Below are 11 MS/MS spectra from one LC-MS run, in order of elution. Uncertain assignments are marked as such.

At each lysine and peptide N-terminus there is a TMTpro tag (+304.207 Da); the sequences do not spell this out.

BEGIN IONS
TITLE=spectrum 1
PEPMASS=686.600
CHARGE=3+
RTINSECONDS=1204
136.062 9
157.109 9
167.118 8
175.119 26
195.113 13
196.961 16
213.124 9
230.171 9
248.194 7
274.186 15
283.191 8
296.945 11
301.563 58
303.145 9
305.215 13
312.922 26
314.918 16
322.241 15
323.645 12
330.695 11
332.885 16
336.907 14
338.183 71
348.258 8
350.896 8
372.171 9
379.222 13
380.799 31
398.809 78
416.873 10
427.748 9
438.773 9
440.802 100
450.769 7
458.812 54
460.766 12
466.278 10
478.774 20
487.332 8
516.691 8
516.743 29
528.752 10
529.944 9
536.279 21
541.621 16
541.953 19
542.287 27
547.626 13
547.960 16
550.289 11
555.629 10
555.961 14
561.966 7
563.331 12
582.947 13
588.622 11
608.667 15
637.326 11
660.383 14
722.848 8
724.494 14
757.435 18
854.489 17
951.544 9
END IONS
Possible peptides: no peptide assigned

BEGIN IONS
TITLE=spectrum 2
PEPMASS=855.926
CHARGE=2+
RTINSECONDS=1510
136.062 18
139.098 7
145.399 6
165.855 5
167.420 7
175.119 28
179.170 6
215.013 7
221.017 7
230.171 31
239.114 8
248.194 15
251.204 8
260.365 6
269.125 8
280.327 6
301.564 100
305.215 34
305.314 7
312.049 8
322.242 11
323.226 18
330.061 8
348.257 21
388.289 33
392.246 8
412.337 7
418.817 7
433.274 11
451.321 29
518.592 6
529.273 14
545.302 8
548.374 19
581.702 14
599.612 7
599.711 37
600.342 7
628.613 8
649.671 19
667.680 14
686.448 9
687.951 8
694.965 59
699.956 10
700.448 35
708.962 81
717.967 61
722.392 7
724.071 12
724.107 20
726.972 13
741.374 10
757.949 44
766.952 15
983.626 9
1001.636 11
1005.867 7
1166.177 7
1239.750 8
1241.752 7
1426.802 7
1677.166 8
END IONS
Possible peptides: no reliable match

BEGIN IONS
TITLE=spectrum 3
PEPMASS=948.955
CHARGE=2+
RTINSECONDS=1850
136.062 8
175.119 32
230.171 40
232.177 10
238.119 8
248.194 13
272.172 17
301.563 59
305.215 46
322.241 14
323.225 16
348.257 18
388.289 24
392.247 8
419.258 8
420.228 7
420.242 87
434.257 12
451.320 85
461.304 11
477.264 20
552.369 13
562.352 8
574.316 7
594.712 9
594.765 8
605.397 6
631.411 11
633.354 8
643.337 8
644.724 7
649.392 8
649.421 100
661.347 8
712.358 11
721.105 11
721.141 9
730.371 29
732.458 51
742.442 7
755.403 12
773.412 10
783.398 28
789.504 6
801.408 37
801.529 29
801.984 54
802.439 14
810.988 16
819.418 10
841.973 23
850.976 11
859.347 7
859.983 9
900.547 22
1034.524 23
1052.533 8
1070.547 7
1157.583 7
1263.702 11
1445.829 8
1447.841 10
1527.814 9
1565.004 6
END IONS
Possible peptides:
#1 DGPSS(+79.97)APAT(+79.97)PTK - 0.95
Assigned peaks: {"451.320": "y1", "552.369": "y2", "649.421": "y3", "420.242": "b1", "477.264": "b2", "574.316": "b3", "661.347": "b4", "631.411": "y3-18", "732.458": "y4-98", "900.547": "y6-98", "1052.533": "y7-17", "643.337": "b4-18", "730.371": "b5-98", "801.408": "b6-98", "392.247": "a1", "633.354": "a4", "305.215": "intact tag"}

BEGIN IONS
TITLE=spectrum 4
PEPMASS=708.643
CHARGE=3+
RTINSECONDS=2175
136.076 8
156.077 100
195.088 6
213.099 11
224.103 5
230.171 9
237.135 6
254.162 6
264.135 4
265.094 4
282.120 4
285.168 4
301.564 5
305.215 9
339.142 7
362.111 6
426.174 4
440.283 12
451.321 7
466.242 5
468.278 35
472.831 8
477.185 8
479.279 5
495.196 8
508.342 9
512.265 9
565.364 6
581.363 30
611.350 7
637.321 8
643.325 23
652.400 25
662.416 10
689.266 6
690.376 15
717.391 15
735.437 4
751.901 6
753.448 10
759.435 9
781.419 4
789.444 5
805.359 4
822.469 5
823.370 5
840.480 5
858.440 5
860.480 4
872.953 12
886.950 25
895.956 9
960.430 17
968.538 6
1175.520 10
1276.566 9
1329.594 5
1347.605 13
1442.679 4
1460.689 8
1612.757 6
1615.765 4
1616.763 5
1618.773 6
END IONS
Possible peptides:
#1 YLATSQPRPDS(+79.97)SGS(+79.97)GH - 0.85
#2 YLATSQPRPDS(+79.97)S(+79.97)GSGH - 0.15
These differ only in where the modification sits.
Assigned peaks, assuming the first: {"156.077": "y1", "213.099": "y2", "468.278": "b1", "581.363": "b2", "652.400": "b3", "753.448": "b4", "840.480": "b5", "968.538": "b6", "611.350": "b8^2+", "717.391": "b10^2+", "195.088": "y2-18", "282.120": "y3-98", "339.142": "y4-98", "426.174": "y5-98", "735.437": "b4-18", "822.469": "b5-18", "751.901": "b11-98^2+", "440.283": "a1", "254.162": "internal PR", "466.242": "internal PRPD", "136.076": "immonium Y", "305.215": "intact tag"}

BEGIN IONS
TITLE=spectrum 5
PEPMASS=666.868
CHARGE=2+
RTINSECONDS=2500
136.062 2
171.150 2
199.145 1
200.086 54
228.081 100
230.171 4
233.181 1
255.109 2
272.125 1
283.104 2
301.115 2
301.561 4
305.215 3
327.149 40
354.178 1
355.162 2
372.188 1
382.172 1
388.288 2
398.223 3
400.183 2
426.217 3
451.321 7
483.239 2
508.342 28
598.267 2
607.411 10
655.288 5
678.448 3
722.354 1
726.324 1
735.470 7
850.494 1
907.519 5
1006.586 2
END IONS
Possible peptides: no confident match

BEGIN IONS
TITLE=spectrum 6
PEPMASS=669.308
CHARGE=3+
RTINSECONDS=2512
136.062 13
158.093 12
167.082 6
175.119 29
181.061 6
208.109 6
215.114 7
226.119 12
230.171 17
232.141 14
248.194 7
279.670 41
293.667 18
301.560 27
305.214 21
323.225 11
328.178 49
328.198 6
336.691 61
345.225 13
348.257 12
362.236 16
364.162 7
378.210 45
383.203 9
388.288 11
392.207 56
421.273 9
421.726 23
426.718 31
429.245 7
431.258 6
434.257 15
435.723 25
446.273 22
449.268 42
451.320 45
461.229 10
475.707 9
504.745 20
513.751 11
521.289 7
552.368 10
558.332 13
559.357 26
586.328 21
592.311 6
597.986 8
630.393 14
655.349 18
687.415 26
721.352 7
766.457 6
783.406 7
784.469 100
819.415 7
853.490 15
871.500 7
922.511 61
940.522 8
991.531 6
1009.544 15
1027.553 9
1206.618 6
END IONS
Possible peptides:
#1 GSHS(+79.97)QSSS(+79.97)PGALTLGR - 0.55
#2 GSHS(+79.97)QSS(+79.97)SPGALTLGR - 0.35
#3 GSHS(+79.97)QS(+79.97)SSPGALTLGR - 0.05
These differ only in where the modification sits.
Assigned peaks, assuming the first: {"175.119": "y1", "232.141": "y2", "345.225": "y3", "446.273": "y4", "559.357": "y5", "630.393": "y6", "687.415": "y7", "784.469": "y8", "362.236": "b1", "449.268": "b2", "586.328": "b3", "293.667": "b3^2+", "158.093": "y1-17", "215.114": "y2-17", "328.198": "y3-17", "429.245": "y4-17", "766.457": "y8-18", "853.490": "y9-98", "940.522": "y10-98", "1027.553": "y11-98", "431.258": "b2-18", "655.349": "b4-98", "328.178": "b4-98^2+", "783.406": "b5-98", "392.207": "b5-98^2+", "435.723": "b6-98^2+", "475.707": "b6-18^2+", "421.273": "a2", "558.332": "a3", "226.119": "internal PGA", "305.214": "intact tag"}

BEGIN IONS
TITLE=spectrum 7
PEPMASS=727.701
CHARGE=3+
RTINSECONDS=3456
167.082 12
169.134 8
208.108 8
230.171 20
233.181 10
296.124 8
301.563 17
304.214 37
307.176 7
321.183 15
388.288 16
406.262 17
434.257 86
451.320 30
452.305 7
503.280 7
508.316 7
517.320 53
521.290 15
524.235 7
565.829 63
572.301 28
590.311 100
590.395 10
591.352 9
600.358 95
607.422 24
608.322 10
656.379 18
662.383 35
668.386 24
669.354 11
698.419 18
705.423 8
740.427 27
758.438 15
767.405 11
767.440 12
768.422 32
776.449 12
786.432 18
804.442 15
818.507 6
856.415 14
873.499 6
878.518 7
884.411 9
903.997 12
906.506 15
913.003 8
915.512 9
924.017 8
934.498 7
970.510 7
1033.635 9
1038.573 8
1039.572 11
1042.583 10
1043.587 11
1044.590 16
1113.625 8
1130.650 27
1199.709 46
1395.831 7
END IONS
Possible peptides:
#1 ESS(+79.97)PVPS(+79.97)PTLDRK - 0.98
Assigned peaks: {"451.320": "y1", "607.422": "y2", "304.214": "y2^2+", "1033.635": "y6", "517.320": "y6^2+", "434.257": "b1", "521.290": "b2", "884.411": "b5", "590.395": "y2-17", "705.423": "y3-17", "818.507": "y4-17", "508.316": "y6-18^2+", "1199.709": "y8-98", "600.358": "y8-98^2+", "1395.831": "y10-98", "698.419": "y10-98^2+", "503.280": "b2-18", "590.311": "b3-98", "786.432": "b5-98", "406.262": "a1", "856.415": "a5"}

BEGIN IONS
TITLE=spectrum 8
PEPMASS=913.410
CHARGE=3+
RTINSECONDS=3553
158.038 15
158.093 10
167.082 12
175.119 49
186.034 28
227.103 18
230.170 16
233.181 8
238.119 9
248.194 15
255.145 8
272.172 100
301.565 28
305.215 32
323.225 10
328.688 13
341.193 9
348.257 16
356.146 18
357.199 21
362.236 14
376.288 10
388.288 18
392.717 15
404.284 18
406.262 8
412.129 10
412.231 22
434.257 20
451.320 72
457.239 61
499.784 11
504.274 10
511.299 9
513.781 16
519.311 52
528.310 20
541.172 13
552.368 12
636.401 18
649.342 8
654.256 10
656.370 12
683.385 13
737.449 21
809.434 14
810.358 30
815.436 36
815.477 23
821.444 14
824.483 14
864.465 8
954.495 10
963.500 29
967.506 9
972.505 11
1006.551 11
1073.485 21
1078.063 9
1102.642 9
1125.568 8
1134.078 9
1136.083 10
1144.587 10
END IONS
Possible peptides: no peptide assigned

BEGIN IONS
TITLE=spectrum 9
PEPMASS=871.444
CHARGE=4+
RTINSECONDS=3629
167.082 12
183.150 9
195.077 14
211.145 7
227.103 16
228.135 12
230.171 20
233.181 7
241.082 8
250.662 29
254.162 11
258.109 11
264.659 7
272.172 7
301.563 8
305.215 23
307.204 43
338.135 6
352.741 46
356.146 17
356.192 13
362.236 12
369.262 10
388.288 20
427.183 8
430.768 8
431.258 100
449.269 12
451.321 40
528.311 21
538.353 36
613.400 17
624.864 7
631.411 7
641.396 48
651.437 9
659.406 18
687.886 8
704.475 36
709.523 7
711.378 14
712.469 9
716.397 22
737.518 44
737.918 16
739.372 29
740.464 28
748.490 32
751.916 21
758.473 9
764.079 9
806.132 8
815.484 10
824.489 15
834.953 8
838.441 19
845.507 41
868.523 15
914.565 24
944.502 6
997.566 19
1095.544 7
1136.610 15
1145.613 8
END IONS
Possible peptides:
#1 GS(+79.97)PIVQEPEEASEPKEESS(+79.97)PRK - 0.85
Assigned peaks: {"451.321": "y1", "704.475": "y3", "352.741": "y3^2+", "362.236": "b1", "739.372": "b4", "838.441": "b5", "1095.544": "b7", "430.768": "y5-98^2+", "824.489": "y9-98^2+", "1145.613": "y15-98^2+", "431.258": "b2-98", "528.311": "b3-98", "641.396": "b4-98", "740.464": "b5-98", "868.523": "b6-98", "997.566": "b7-98", "711.378": "a4", "338.135": "internal EPE-18", "356.146": "internal EPE", "427.183": "internal PEEA", "659.406": "internal EPK", "305.215": "intact tag"}

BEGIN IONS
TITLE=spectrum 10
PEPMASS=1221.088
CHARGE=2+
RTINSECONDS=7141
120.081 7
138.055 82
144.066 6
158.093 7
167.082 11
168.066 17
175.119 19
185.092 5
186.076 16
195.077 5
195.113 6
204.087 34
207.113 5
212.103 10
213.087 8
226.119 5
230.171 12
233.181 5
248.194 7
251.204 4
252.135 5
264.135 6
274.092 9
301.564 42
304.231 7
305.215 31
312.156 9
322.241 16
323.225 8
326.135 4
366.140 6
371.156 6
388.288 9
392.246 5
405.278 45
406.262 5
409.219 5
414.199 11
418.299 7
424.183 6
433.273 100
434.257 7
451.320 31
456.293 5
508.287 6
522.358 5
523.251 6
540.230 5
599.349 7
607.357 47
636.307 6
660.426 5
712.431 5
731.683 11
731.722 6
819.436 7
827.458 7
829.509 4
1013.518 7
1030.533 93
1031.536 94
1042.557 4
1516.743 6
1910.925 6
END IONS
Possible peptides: unknown

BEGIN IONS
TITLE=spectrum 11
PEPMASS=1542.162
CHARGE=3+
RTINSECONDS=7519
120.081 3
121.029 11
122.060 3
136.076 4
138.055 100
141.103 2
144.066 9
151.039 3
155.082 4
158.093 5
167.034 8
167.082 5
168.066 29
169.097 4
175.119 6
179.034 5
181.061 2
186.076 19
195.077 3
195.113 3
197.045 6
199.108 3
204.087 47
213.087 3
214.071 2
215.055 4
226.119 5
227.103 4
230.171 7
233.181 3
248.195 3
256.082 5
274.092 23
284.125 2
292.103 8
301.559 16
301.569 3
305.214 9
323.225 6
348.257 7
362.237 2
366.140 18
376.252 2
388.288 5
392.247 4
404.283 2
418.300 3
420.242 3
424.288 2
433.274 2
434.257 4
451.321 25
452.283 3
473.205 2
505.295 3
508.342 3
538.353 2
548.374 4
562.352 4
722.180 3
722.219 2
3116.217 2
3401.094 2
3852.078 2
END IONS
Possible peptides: unidentified

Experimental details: The biological material was derived from Mus musculus. Brains lysed, digested, labeled with 16 TMT tags and pooled; basic pH RP fractionation, 95% phosphopeptide enrichment and 5% whole proteome; nano-LC 2.5 h (proteome) or 4 h (phospho) gradient on Q Exactive HF. Experimental condition: material: brain. Peptides were produced with trypsin as the protease. MS/MS on Q Exactive HF, fragmentation by HCD.